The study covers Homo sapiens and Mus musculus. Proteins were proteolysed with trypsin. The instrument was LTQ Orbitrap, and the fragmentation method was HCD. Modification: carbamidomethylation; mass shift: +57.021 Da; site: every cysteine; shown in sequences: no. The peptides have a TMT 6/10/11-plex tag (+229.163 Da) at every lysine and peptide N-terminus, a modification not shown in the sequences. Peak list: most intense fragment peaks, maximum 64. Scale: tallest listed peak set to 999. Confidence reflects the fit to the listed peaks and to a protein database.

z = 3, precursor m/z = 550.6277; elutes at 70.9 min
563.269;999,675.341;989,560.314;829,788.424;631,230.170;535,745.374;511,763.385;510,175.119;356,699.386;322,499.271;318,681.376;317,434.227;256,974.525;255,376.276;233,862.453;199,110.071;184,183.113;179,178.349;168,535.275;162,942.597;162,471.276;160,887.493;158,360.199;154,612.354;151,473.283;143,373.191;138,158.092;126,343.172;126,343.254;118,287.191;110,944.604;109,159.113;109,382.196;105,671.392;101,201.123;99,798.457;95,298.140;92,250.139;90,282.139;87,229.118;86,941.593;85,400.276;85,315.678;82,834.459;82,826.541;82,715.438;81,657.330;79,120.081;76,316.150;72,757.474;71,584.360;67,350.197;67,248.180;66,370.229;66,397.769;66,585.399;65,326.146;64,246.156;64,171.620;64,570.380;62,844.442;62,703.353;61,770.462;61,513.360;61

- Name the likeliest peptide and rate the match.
  GM(+15.99)ELSVLDSLNAR
Probability: 99%

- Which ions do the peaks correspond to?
  158.092 (y1-NH3); 175.119 (y1); 183.113 (internal LS-H2O); 201.123 (internal LS); 229.118 (internal LD); 230.170 (intact tag); 246.156 (y2); 287.191 (b1); 298.140 (internal LDS-H2O); 316.150 (internal LDS); 343.172 (y3-NH3); 360.199 (y3); 370.229 (b2-CH4SO); 434.227 (b2); 473.283 (y4); 499.271 (b3-CH4SO); 535.275 (a3); 560.314 (y5); 563.269 (b3); 612.354 (b4-CH4SO); 657.330 (y6-H2O); 675.341 (y6); 699.386 (b5-CH4SO); 745.374 (b5-H2O); 763.385 (b5); 788.424 (y7); 798.457 (b6-CH4SO); 834.459 (a6); 844.442 (b6-H2O); 862.453 (b6); 887.493 (y8); 974.525 (y9)

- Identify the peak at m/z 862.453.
  m/z 862.453 corresponds to b6, i.e. the first 6 residues (GMELSV), charge 1+.